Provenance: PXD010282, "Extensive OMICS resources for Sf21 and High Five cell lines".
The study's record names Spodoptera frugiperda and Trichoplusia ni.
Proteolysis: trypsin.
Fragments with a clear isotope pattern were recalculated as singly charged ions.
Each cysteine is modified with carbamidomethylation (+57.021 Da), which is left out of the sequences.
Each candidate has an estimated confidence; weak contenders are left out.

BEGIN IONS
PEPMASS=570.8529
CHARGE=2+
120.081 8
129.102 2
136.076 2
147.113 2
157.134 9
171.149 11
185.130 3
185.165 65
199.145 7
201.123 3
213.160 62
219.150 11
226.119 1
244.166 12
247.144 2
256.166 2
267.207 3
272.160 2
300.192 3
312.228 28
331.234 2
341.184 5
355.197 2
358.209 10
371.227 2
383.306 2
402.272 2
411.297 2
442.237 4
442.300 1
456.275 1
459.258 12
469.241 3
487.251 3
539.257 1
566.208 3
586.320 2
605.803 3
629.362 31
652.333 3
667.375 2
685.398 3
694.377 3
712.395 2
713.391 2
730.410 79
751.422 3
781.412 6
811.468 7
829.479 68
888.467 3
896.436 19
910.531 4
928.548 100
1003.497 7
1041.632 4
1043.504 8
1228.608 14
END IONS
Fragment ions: 129.102: y1-H2O; 147.113: y1; 171.149: int(VV-CO); 185.165: a2; 199.145: int(VV); 201.123: int(VT); 213.160: b2; 244.166: y2; 272.160: int(TGL); 300.192: int(VVT); 312.228: b3; 341.184: y3-NH3; 358.209: y3; 371.227: int(VTGL); 411.297: b4; 459.258: y4; 629.362: y6; 712.395: y7-H2O; 730.410: y7; 811.468: y8-H2O; 829.479: y8; 910.531: y9-H2O; 928.548: y9; 1041.632: y10
Likeliest peptide: VIVVTGLTNPK, probability 0.99
Modified residues: none
Elemental formula: C52H93N13O15
Mass error: -0.1 ppm
Intensity explained: 79%
Protein: T-cell immunomodulatory protein (LOC113504624, A0A7E5WQ04)
Organism: Trichoplusia ni
Residues whose order the peaks leave open: G6-L7